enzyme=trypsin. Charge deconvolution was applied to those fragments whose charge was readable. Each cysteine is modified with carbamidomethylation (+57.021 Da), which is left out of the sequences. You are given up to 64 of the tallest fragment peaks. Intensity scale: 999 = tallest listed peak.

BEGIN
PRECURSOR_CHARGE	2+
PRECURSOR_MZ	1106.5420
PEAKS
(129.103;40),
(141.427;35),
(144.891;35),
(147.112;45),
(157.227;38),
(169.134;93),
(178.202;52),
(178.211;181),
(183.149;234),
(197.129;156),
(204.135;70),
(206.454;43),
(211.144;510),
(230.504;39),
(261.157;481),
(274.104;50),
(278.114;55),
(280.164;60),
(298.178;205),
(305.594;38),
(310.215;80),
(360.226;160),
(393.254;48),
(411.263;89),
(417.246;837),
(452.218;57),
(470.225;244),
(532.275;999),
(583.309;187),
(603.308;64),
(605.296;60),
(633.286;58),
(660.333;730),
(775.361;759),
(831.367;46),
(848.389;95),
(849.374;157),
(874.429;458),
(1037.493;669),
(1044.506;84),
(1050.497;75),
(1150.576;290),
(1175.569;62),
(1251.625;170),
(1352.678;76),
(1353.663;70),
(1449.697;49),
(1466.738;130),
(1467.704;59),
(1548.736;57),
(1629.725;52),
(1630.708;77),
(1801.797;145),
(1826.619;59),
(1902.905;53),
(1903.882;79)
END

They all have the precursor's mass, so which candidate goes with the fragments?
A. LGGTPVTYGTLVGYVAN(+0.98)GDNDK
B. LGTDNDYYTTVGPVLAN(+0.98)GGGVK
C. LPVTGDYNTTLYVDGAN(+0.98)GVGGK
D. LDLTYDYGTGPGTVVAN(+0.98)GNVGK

The answer is C. Totals of matched b and y ions: 1 for A, 5 for B, 20 for C and 4 for D.

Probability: 99%
Matched peaks:
129.10 y1-H2O
147.11 y1
169.13 int(PV-CO)
183.15 a2
197.13 int(PV)
204.14 y2
211.14 b2
261.16 y3
274.10 int(TGD)
278.11 int(YN)
298.18 int(PVT)
310.22 b3
360.23 y4
393.25 b4-H2O
411.26 b4
417.25 y5
470.23 int(PVTGD)
532.28 y6
583.31 b6
603.31 y7
633.29 int(PVTGDY)
660.33 y8
775.36 y9
874.43 y10
1037.49 y11
1044.51 b10-H2O
1150.58 y12
1251.63 y13
1352.68 y14
1449.70 y15-NH3
1466.74 y15
1902.91 y19